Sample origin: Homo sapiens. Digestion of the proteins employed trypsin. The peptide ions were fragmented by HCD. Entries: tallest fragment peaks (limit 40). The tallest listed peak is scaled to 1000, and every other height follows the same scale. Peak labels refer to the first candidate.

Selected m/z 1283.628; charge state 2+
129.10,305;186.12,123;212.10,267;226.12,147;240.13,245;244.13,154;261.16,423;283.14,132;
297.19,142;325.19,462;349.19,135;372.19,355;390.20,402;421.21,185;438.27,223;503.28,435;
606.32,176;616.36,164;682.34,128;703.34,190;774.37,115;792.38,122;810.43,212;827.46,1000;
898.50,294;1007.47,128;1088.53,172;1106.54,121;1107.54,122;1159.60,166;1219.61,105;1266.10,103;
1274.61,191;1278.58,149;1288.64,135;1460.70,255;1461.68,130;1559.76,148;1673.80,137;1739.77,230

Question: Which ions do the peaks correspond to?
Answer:
ion	m/z
y1-H2O	129.10
internal GK	186.12
internal PN	212.10
b2-H2O	240.13
y2-NH3	244.13
y2	261.16
internal APN	283.14
internal PNI	325.19
internal KYG	349.19
y3-H2O	372.19
y3	390.20
b3	421.21
internal PNIL	438.27
y4	503.28
b5	606.32
y5	616.36
b6-H2O	703.34
b7-H2O	774.37
b7	792.38
y7-NH3	810.43
y7	827.46
y8	898.50
b9	1007.47
b10-H2O	1088.53
b10	1106.54
b10 iso1	1107.54
y11	1159.60
prec-H2O^2+	1274.61
b12	1278.58
y12	1288.64
y14	1460.70
y15	1559.76
y16	1673.80
b17	1739.77

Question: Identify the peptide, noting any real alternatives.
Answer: EKYGKDATNVGDEGGFAPNILENK (99%)

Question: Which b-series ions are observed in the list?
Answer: b3, b5, b7, b9, b10, b12 and b17.

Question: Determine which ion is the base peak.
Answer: The ion y7 accounts for m/z 827.46: the last 7 residues (PNILENK), charge 1+.

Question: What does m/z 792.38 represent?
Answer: m/z 792.38, ion b7, the first 7 residues (EKYGKDA), charge 1+.

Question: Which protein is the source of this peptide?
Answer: Alpha-enolase (ENO1, P06733), residues 198 to 221.